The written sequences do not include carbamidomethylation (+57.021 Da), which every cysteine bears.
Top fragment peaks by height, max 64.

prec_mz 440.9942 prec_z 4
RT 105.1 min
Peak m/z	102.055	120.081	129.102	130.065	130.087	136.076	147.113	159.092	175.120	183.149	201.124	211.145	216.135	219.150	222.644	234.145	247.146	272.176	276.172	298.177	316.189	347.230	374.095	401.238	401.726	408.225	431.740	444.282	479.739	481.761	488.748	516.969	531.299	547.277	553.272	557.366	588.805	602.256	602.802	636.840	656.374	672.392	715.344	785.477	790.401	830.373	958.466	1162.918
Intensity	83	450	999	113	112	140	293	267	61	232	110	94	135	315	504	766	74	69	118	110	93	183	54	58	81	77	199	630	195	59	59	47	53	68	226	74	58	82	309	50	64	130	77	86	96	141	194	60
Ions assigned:
147.113 y(1)
234.145 y(2)
347.230 y(3)
444.282 y(4)
222.644 y(4)++
557.366 y(5)
672.392 y(6)
785.477 y(7)
247.146 b(2)
488.748 b(8)++
602.802 b(10)++
129.102 y(1)-H2O
130.087 y(1)-NH3
216.135 y(2)-H2O
479.739 b(8)-H2O++
219.150 a(2)
183.149 internal LP-CO
201.124 internal IS
211.145 internal LP
276.172 internal FK
298.177 internal PIS
120.081 imm. F
159.092 imm. W
Potential peptides:
#1 VFKGDDKWIDLPISK, 99%
Bond coverage: 8 of 14
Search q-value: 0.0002
From protein: NADH-cytochrome b5 reductase 2 (MCR1, P36060)
Protein positions: 46-60
Residues whose order the peaks leave open: V1-F2, K3-W8

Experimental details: The origin of the sample is Saccharomyces cerevisiae. The sample: material: mitochondria. Proteins were subjected to digestion with trypsin. The data come from Orbitrap Exploris 480.